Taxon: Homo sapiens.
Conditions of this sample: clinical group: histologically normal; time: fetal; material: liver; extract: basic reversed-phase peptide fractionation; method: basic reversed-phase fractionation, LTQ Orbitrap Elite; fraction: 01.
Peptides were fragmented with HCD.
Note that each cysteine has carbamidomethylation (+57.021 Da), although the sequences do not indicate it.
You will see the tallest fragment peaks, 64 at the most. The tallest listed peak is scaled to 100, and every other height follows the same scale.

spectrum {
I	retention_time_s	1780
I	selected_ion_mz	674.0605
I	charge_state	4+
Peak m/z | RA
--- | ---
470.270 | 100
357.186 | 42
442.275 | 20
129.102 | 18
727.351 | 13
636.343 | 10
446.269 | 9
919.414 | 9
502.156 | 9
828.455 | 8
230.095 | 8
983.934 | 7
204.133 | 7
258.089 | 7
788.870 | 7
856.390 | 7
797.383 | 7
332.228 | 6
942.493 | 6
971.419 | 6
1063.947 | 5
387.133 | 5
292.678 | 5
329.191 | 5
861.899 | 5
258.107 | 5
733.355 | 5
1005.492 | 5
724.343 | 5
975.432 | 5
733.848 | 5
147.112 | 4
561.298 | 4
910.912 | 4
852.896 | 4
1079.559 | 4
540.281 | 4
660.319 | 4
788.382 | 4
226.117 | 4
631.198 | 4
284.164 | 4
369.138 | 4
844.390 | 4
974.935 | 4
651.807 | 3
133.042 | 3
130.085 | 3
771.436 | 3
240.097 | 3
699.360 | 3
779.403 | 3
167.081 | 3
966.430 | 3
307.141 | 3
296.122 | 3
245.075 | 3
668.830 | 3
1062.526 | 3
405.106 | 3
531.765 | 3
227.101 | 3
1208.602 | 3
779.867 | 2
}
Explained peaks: b4 at 470.270; b3 at 357.186; a4 at 442.275; y1-H2O at 129.102; b6 at 727.351; y4 at 446.269; y16++ at 919.414; PCED internal at 502.156; y8 at 828.455; PC-CO internal at 230.095; y17++ at 983.934; y2 at 204.133; PC internal at 258.089; y14-NH3++ at 788.870; b7 at 856.390; y14++ at 797.383; y3 at 332.228; y9 at 942.493; b8 at 971.419; y18++ at 1063.947; PCE internal at 387.133; a3 at 329.191; y15++ at 861.899; EQ internal at 258.107; y13++ at 733.355; y13-H2O++ at 724.343; y17-NH3++ at 975.432; y1 at 147.112; y5 at 561.298; y16-NH3++ at 910.912; y15-H2O++ at 852.896; y10 at 1079.559; y10++ at 540.281; y12-NH3++ at 660.319; y14-H2O++ at 788.382; PCEDE internal at 631.198; b5++ at 284.164; y17-H2O++ at 974.935; immonium C(cam) at 133.042; y1-NH3 at 130.085; y7 at 771.436; EQ-H2O internal at 240.097; a6 at 699.360; ED internal at 245.075; y12++ at 668.830; y10-NH3 at 1062.526; CED internal at 405.106; y10-NH3++ at 531.765; y11 at 1208.602
Interpretation: RAEIPCEDEQEQEHNGPLDNKGK
Reliability: secure, 99%
Taxon: Homo sapiens; Observed mass: 2692.213 Da